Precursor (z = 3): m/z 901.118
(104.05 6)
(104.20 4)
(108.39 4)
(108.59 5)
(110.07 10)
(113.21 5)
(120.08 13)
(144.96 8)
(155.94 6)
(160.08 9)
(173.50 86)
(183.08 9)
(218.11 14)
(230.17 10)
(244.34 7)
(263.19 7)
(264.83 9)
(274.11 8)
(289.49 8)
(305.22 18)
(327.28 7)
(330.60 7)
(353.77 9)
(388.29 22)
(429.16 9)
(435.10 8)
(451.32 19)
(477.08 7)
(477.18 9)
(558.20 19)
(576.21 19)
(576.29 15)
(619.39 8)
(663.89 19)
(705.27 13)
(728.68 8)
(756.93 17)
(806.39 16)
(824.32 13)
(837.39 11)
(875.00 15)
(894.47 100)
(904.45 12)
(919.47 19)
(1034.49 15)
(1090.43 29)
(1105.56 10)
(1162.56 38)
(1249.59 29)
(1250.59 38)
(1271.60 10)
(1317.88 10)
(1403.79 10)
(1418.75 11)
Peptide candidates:
1. [Acetyl]-SAC[Carbamidomethyl]NTFTEHVWK[TMTpro]PGEC[Carbamidomethyl]K[TMTpro] - 99%
Modified residues: acetylation on the N-terminus, carbamidomethylation on C3, a TMTpro tag on K12, carbamidomethylation on C16 and a TMTpro tag on K17; Chemical formula: C106[13C]14H183N27[15N]4O35S2; Intensity explained: 38%; Bonds covered: 8 of 16; Protein's organism: Mus musculus
Ions assigned: immonium H at 110.07, immonium F at 120.08, b2-H2O at 183.08, cleaved tag at 305.22, y1 at 451.32, b5-H2O at 558.20, b5 at 576.21, y6^2+ at 663.89, b6-H2O at 705.27, y7^2+ at 756.93, b7 at 824.32, y9^2+ at 875.00, y5 at 894.47, b12^2+ at 904.45, b9 at 1090.43

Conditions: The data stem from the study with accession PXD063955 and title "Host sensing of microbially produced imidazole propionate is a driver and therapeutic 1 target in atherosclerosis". The sample comes from Mus musculus. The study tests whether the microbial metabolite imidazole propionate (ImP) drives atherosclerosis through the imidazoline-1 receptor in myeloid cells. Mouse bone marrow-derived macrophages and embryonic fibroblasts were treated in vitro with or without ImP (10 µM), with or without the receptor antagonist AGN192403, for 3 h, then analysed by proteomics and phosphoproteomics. Proteolysis: trypsin. Acquisition details: instrument Orbitrap Fusion, fragmentation HCD.